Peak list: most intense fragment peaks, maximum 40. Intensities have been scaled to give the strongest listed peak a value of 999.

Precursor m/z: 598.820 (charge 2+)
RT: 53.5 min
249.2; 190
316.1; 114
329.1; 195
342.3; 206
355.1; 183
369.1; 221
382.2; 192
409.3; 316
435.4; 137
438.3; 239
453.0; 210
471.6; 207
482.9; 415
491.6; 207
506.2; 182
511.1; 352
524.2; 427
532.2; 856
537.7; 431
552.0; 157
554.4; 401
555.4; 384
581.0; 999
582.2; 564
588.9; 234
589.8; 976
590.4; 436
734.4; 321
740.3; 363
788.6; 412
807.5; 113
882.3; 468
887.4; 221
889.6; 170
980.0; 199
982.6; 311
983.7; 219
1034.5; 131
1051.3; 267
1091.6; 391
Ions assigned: [(409.3, "y(4)"), (740.3, "y(7) +PAY"), (982.6, "y(9) +NK"), (554.4, "b(5)"), (788.6, "b(7) +AY"), (887.4, "b(8) +V"), (1034.5, "b(9) +F"), (1091.6, "b(10) +G"), (589.8, "precursor-H2O^2"), (983.7, "y(9) 13C")]
Best hit: ITNKPAYVFGS (99%)
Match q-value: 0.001
From protein: Uncharacterized hydrolase YraK (yraK, O07937)
Organism: Bacillus subtilis
Termini: one end was not made by the enzyme
Stretches of unproven order: I1-T2, N3-K4, A6-Y7

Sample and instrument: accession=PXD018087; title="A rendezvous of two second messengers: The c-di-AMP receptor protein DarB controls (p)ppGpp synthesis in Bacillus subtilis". Sample origin: Bacillus subtilis subsp. subtilis str. 168. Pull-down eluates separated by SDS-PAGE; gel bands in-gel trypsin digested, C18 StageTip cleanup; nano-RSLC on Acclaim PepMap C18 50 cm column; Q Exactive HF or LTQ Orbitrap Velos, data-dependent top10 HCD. Experimental condition: strain: 168; material: affinity pull-down eluate; extract: SDS-PAGE gel band, in-gel trypsin digest. Protein cleavage by trypsin. The experiment used CID for fragmentation. Fragment tolerance: 0.5 m/z.